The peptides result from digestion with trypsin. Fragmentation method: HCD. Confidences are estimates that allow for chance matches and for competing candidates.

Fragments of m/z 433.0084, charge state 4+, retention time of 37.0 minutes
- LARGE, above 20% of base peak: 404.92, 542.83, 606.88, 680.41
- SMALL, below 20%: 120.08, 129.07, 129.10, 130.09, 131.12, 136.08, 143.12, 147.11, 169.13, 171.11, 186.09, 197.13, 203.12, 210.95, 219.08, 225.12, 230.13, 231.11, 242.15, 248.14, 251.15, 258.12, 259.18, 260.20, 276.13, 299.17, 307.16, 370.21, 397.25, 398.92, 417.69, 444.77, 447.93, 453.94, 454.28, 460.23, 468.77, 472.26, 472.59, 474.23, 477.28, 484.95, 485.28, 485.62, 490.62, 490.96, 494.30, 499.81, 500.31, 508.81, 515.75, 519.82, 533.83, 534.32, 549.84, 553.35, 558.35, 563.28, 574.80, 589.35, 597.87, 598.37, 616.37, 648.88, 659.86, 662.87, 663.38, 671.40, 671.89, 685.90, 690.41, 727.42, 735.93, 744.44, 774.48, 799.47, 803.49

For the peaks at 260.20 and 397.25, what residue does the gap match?
A difference of 137.05 is observed; it matches histidine (H), residue mass 137.06.

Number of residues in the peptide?
Residues: 15.

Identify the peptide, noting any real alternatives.
AGLQFPVGRIHRHLK
Posterior probability: 99%
Runners-up: n/a

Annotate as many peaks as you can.
immonium F: 120.08
b2: 129.07
y1-H2O: 129.10
y1-NH3: 130.09
internal GL-CO: 143.12
y1: 147.11
internal PV-CO: 169.13
internal GL: 171.11
internal PV: 197.13
b3: 242.15
internal QF-CO: 248.14
internal IH: 251.15
y2: 260.20
internal QF: 276.13
internal GLQ: 299.17
b4: 370.21
y3: 397.25
y10³⁺: 404.92
y11³⁺: 453.94
y11³⁺ 13C: 454.28
internal QFPV: 472.26
y8-NH3²⁺: 500.31
y8²⁺: 508.81
y9-NH3²⁺: 549.84
y9²⁺: 558.35
y10-NH3²⁺: 598.37
y10²⁺: 606.88
y11²⁺: 680.41
y5: 690.41
y12-NH3²⁺: 735.93
y12²⁺: 744.44
y6: 803.49

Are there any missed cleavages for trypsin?
Cleavage did not occur after R9 and R12; the total is 2.